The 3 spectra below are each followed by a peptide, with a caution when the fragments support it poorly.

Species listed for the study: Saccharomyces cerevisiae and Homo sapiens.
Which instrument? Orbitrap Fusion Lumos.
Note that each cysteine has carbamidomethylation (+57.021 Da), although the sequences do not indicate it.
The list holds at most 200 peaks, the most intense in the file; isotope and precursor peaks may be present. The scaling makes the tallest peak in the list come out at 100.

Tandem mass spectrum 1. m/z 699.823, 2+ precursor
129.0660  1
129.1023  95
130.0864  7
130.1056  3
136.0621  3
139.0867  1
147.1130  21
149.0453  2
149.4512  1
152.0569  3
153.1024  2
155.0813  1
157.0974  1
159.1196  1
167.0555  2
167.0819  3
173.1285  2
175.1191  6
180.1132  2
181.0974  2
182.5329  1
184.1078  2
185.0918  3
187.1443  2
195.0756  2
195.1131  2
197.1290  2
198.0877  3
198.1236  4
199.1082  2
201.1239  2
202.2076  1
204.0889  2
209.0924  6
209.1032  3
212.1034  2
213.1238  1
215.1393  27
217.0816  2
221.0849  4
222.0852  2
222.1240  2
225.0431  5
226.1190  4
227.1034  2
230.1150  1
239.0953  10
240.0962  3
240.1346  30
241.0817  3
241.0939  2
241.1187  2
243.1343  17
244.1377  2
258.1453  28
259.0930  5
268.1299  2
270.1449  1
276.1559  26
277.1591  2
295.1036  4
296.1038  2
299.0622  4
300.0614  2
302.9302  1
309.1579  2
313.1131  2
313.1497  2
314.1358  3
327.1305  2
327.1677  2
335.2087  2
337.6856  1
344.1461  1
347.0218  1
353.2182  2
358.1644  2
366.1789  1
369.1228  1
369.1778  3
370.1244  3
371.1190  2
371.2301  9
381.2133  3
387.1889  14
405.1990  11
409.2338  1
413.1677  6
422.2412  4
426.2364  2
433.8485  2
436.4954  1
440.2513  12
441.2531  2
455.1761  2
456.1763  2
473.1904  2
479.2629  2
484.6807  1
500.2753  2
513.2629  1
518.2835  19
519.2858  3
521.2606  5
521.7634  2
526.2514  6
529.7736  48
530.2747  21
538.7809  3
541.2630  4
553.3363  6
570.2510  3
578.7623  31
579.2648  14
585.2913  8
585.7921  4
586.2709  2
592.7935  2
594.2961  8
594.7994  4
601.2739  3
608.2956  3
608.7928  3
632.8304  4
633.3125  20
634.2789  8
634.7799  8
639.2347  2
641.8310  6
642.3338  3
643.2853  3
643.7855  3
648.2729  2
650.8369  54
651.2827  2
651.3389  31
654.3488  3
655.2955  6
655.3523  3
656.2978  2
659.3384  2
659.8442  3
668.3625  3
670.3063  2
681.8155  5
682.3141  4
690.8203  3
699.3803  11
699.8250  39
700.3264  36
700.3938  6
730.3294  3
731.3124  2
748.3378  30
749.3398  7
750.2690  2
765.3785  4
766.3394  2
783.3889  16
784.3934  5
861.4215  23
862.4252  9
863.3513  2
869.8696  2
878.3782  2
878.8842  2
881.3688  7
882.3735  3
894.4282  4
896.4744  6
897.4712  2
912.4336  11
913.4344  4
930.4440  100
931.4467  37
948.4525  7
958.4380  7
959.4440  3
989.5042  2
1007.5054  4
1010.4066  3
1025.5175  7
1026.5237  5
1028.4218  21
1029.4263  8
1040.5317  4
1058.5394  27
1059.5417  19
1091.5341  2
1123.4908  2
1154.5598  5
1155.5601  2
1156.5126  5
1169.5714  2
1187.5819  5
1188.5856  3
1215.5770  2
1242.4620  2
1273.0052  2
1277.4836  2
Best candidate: unidentified

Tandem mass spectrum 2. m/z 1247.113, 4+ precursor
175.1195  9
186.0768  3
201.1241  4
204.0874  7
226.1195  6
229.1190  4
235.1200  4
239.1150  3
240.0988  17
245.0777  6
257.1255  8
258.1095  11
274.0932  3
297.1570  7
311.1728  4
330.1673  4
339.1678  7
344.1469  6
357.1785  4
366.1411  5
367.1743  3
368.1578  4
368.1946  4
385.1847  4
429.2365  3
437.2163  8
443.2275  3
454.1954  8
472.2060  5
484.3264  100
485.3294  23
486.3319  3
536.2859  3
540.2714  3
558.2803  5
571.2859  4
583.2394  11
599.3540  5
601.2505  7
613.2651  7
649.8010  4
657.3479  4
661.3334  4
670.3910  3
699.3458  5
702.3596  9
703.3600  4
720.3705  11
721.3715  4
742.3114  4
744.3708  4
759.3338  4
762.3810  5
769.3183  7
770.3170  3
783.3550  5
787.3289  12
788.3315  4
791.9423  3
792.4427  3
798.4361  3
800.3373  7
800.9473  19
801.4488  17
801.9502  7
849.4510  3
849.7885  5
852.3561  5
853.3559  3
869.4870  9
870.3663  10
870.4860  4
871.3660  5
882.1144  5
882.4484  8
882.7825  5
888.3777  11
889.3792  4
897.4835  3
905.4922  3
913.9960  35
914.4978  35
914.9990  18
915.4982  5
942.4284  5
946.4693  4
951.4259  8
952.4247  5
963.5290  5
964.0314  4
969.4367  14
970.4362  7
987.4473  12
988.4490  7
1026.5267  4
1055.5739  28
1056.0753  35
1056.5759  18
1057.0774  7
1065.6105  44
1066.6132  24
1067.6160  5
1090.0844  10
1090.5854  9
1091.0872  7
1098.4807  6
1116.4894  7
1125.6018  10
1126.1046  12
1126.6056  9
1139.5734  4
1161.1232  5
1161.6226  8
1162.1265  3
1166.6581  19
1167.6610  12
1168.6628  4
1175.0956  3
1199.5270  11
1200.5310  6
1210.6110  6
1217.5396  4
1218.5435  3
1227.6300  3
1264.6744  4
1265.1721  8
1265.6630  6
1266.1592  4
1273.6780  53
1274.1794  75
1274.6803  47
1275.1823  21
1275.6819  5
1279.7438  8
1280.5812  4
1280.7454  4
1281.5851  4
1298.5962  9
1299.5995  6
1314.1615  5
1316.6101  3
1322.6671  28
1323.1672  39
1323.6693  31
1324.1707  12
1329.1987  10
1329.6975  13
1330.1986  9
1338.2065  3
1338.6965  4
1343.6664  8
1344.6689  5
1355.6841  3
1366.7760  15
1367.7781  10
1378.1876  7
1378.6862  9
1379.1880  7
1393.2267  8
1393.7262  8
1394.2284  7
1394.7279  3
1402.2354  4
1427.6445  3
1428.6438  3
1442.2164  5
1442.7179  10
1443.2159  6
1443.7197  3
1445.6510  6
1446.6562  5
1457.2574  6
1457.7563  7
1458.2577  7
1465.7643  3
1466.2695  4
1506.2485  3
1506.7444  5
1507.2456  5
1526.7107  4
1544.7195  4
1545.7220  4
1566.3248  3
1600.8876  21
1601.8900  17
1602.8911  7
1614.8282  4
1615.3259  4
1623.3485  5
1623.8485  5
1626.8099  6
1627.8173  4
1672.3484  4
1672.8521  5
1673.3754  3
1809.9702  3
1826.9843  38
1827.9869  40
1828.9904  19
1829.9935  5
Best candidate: EQVDEWTVETVEVVNSLQQQPQAAS(ph)PSVPEPHSLTPVAQADPLVR
Estimated probability: 99%
What each peak is: 175.1195 y1 | 201.1241 internal TV | 226.1195 internal QP | 229.1190 internal VE | 235.1200 internal PH | 240.0988 b2-18 | 245.0777 internal DE | 257.1255 internal QQ | 258.1095 b2 | 297.1570 internal PQA | 330.1673 internal TVE | 339.1678 b3-18 | 344.1469 internal VDE | 357.1785 b3 | 368.1946 internal PQAA | 385.1847 internal QQQ | 429.2365 internal VETV | 443.2275 internal NSLQ | 454.1954 b4-18 | 472.2060 b4 | 484.3264 y4 | 485.3294 y4 iso1 | 486.3319 y4 iso2 | 536.2859 internal PHSLT | 583.2394 b5-18 | 599.3540 y5 | 601.2505 b5 | 661.3334 internal PEPHSL | 670.3910 y6 | 759.3338 a6 | 769.3183 b6-18 | 770.3170 b6-18 iso1 | 787.3289 b6 | 788.3315 b6 iso1 | 791.9423 y15-18^2+ | 792.4427 y15-18^2+ iso1 | 800.9473 y15^2+ | 801.4488 y15^2+ iso1 | 801.9502 y15^2+ iso2 | 869.4870 y8 | 870.3663 b7-18 | 870.4860 y8 iso1 | 871.3660 b7-18 iso1 | 882.1144 y25^3+ | 882.4484 y25^3+ iso1 | 882.7825 y25^3+ iso2 | 888.3777 b7 | 889.3792 b7 iso1 | 913.9960 y17^2+ | 914.4978 y17^2+ iso1 | 914.9990 y17^2+ iso2 | 915.4982 y17^2+ iso3 | 963.5290 y18^2+ | 964.0314 y18^2+ iso1 | 969.4367 b8-18 | 970.4362 b8-18 iso1 | 987.4473 b8 | 988.4490 b8 iso1 | 1055.5739 y20^2+ | 1056.0753 y20^2+ iso1 | 1056.5759 y20^2+ iso2 | 1057.0774 y20^2+ iso3 | 1065.6105 y10 | 1066.6132 y10 iso1 | 1067.6160 y10 iso2 | 1090.0844 y21-98^2+ | 1090.5854 y21-98^2+ iso1 | 1091.0872 y21-98^2+ iso2 | 1098.4807 b9-18 | 1116.4894 b9 | 1125.6018 y22-98^2+ | 1126.1046 y22-98^2+ iso1 | 1126.6056 y22-98^2+ iso2 | 1161.1232 y23-98^2+ | 1161.6226 y23-98^2+ iso1 | 1162.1265 y23-98^2+ iso2 | 1166.6581 y11 | 1167.6610 y11 iso1 | 1168.6628 y11 iso2 | 1199.5270 b10-18 | 1200.5310 b10-18 iso1 | 1217.5396 b10 | 1218.5435 b10 iso1 | 1273.6780 y25-98^2+ | 1274.1794 y25-98^2+ iso1 | 1274.6803 y25-98^2+ iso2 | 1275.1823 y25-98^2+ iso3 | 1279.7438 y12 | 1280.7454 y12 iso1 | 1298.5962 b11-18 | 1299.5995 b11-18 iso1 | 1314.1615 y25-17^2+ | 1316.6101 b11 | 1322.6671 y25^2+ | 1323.1672 y25^2+ iso1 | 1323.6693 y25^2+ iso2 | 1324.1707 y25^2+ iso3 | 1366.7760 y13 | 1367.7781 y13 iso1 | 1378.1876 y26-17^2+ | 1378.6862 y26-17^2+ iso1 | 1379.1880 y26-17^2+ iso2 | 1427.6445 b12-18 | 1428.6438 b12-18 iso1 | 1442.2164 y27-17^2+ | 1442.7179 y27-17^2+ iso1 | 1443.2159 y27-17^2+ iso2 | 1443.7197 y27-17^2+ iso3 | 1445.6510 b12 | 1446.6562 b12 iso1 | 1465.7643 y28-98^2+ | 1466.2695 y28-98^2+ iso1 | 1506.2485 y28-17^2+ | 1506.7444 y28-17^2+ iso1 | 1507.2456 y28-17^2+ iso2 | 1526.7107 b13-18 | 1544.7195 b13 | 1545.7220 b13 iso1 | 1600.8876 y15 | 1601.8900 y15 iso1 | 1602.8911 y15 iso2 | 1809.9702 y17-17 | 1826.9843 y17 | 1827.9869 y17 iso1 | 1828.9904 y17 iso2 | 1829.9935 y17 iso3

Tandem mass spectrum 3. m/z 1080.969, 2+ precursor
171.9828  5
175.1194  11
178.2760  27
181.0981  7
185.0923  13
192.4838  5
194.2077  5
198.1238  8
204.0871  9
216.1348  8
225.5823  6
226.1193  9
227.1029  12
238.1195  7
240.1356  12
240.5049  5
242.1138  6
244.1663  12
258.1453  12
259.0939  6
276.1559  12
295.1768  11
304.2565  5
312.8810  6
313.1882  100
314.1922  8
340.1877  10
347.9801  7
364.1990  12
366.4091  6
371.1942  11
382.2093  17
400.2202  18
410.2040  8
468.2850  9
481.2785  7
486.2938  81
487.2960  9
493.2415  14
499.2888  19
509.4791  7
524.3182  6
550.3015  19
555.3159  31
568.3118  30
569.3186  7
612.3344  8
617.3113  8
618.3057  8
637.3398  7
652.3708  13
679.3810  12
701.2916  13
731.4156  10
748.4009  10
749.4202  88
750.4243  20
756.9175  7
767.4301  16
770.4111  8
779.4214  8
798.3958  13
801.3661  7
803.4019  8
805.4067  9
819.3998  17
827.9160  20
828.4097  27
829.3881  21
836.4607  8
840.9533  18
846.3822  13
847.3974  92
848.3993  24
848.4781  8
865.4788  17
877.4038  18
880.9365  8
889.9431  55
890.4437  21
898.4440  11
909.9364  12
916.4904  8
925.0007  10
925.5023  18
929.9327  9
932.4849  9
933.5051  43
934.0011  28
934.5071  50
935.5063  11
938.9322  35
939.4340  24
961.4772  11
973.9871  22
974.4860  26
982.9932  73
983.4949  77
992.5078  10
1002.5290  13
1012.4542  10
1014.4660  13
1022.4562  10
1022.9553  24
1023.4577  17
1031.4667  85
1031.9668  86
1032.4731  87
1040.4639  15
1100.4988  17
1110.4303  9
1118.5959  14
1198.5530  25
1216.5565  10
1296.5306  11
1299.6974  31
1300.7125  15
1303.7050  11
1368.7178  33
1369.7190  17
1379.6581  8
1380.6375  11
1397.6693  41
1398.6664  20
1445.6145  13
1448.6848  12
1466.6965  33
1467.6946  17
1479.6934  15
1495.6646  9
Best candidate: VSPSKS(ph)PSLS(ph)PSPPS(ph)PLEK
Estimated probability: 98%
What each peak is: 258.1453 y2-18 | 276.1559 y2 | 295.1768 internal PSK-18 | 313.1882 internal PSK | 314.1922 internal PSK iso1 | 340.1877 internal PLE | 371.1942 b4 | 400.2202 internal SPSK | 468.2850 y4-18 | 481.2785 b5-18 | 486.2938 y4 | 487.2960 y4 iso1 | 499.2888 b5 | 555.3159 y5-98 | 568.3118 b6-98 | 569.3186 b6-98 iso1 | 652.3708 y6-98 | 701.2916 internal PPS(ph)PLE | 749.4202 y7-98 | 750.4243 y7-98 iso1 | 829.3881 y7-18 | 836.4607 y8-98 | 847.3974 y7 | 848.3993 y7 iso1 | 865.4788 b9-98 | 933.5051 y9-98 | 934.5071 y9-98 iso1 | 935.5063 y9-98 iso2 | 938.9322 y17-98^2+ | 939.4340 y17-98^2+ iso1 | 1014.4660 y9-17 | 1100.4988 y10-98 | 1216.5565 b12-98 | 1296.5306 b12-18 | 1397.6693 y13-98 | 1398.6664 y13-98 iso1 | 1495.6646 y13